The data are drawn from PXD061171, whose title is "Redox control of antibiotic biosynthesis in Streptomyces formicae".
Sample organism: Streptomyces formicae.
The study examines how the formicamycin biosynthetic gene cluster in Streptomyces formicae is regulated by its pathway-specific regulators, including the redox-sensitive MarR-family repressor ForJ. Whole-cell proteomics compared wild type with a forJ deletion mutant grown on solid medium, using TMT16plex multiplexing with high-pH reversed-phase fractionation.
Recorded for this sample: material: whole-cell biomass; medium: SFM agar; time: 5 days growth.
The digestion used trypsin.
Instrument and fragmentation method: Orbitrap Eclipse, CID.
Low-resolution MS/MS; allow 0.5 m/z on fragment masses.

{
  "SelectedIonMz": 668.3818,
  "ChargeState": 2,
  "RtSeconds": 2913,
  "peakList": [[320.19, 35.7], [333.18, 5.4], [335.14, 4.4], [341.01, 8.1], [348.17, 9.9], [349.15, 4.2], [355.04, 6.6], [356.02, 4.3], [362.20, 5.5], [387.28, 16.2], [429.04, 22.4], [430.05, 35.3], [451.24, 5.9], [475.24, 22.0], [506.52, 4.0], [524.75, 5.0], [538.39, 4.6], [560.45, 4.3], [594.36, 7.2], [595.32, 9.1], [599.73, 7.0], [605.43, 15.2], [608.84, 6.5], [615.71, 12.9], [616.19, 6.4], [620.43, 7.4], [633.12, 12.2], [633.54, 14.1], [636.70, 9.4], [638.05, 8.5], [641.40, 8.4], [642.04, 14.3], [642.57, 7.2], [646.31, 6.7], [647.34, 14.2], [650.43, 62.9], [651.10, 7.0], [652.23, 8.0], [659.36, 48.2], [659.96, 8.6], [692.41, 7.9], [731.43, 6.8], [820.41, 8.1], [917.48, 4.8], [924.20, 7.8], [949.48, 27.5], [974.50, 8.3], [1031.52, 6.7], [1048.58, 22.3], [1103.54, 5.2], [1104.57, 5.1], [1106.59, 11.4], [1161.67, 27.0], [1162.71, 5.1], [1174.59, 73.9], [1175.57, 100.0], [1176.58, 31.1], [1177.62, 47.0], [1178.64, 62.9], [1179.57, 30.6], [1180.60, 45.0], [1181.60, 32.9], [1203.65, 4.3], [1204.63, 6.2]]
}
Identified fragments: 387.28 y3 +VIR, 731.43 y6 +SQE, 917.48 y8 +SV, 974.50 y9 +G, 362.20 b1 +(+304.21)-G, 605.43 b4 +GSV, 692.41 b5 +S, 820.41 b6 +Q, 949.48 b7 +E, 1048.58 b8 +V, 1161.67 b9 +I, 1031.52 b8-17, 659.36 p-18^2, 1162.71 b9 M+1
Candidates, best first:
* (+304.21)-GGSVSQEVIR (99%)
Modified residues: a TMTpro tag on the N-terminus
Molecular formula: C50[13C]7H99N15[15N]2O19
Calculated monoisotopic mass: 1334.7479 Da
Error: +0.9 ppm